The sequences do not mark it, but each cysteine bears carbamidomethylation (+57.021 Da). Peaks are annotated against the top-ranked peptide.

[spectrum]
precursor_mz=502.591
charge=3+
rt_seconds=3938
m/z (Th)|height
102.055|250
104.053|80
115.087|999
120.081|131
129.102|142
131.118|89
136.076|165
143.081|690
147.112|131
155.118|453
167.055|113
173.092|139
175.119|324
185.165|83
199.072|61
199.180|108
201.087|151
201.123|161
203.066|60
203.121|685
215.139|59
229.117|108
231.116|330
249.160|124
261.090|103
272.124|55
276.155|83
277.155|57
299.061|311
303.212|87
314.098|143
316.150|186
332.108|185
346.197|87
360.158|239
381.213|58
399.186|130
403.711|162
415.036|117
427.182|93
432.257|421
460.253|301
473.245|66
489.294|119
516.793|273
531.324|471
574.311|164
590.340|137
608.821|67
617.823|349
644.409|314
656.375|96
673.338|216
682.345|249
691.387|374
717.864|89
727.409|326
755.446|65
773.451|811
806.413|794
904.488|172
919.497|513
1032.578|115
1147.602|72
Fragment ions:
- 102.055: immonium E
- 115.087: a2
- 143.081: b2
- 173.092: int. AE-CO
- 175.119: y1
- 201.087: int. AE
- 201.123: int. DL-CO
- 203.066: int. SD
- 229.117: int. DL
- 272.124: b3
- 303.212: y2
- 314.098: int. ESD-H2O
- 316.150: int. SDL
- 332.108: int. ESD
- 346.197: y5++
- 403.711: y6++
- 460.253: y7++
- 489.294: y3
- 516.793: y8++
- 574.311: y9++
- 590.340: y4
- 608.821: y10-H2O++
- 617.823: y10++
- 673.338: y11-H2O++
- 682.345: y11++
- 691.387: y5
- 717.864: y12++
- 806.413: y6
- 919.497: y7
- 1032.578: y8
- 1147.602: y9
Interpretation: AAESDLLDTTWKR
Assignment confidence: 0.99
Next best: -
Theoretical neutral mass: 1504.7522 Da | Share of listed intensity explained: 53% | Cleavages seen: 12 of 12 | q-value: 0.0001 | Source protein: Ferredoxin--nitrite reductase, chloroplastic (Mp_3g24720, A0AAF6B4F9) | Protein's organism: Marchantia polymorpha | Observed mass: 1504.751 Da | Stretches of unproven order: none
Likely also present: VMEIVGISR (2+), giving b2 231.116, b3 360.158, y4 432.257, b4 473.245, y5 531.324, y6 644.409, y7 773.451, y8 904.488

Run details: organism=Marchantia polymorpha. Recorded for this sample: run type: fraction series; material: thallus with rhizoids; pooled conditions: Tak-1, Tak-2, Mpfer-1, Mpmri-1; extract: strong cation exchange fractionation; fraction: SCX fraction 7. Cleaved with trypsin. Mass spectrometer: Q Exactive Plus. Fragmentation method: HCD.